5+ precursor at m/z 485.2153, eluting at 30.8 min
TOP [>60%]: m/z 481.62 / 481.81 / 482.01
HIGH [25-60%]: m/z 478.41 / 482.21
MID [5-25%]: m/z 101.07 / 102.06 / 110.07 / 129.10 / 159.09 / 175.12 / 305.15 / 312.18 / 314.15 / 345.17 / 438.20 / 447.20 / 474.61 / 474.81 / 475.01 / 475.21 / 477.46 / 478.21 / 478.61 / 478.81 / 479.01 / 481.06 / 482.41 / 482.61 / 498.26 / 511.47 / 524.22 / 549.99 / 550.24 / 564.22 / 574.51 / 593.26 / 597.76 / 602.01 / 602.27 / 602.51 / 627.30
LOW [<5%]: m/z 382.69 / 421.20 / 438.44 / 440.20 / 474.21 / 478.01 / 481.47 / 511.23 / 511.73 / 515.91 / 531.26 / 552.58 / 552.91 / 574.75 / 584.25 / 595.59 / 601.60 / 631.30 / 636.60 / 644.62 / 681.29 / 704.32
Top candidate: QPHQEEEHEQKEEHEWHR [99%]
Mods: none | Formula: C102H144N34O36 | Calculated mass: 2421.0482 Da | Order not shown by the fragments: Q1-P2, H3-Q4, E6-H8, E9-K11
Marked peaks: 101.07: a1, 102.06: imm E, 110.07: imm H, 159.09: imm W, 175.12: y1, 305.15: y4-H2O^2, 312.18: y2, 314.15: y4^2, 345.17: b3-H2O, 382.69: y5^2, 438.20: y6-H2O^2, 440.20: y16^5, 447.20: y6^2, 474.21: b4-NH3, 481.62: prec-H2O^5, 481.81: prec-NH3^5, 482.01: prec-NH3^5+i, 482.21: prec-NH3^5+2i, 482.41: prec-NH3^5+3i, 498.26: y3, 511.73: y7^2, 564.22: b9-NH3^2, 601.60: y13^3, 602.27: b5-H2O, 627.30: y4, 631.30: y9-NH3^2, 644.62: y14^3, 704.32: y10^2

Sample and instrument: Conditions of this sample: material: tempeh; extract: SDS lysate, S-Trap tryptic peptides. The enzyme used for digestion was trypsin. Instrument = Orbitrap Exploris 480; fragmentation = HCD.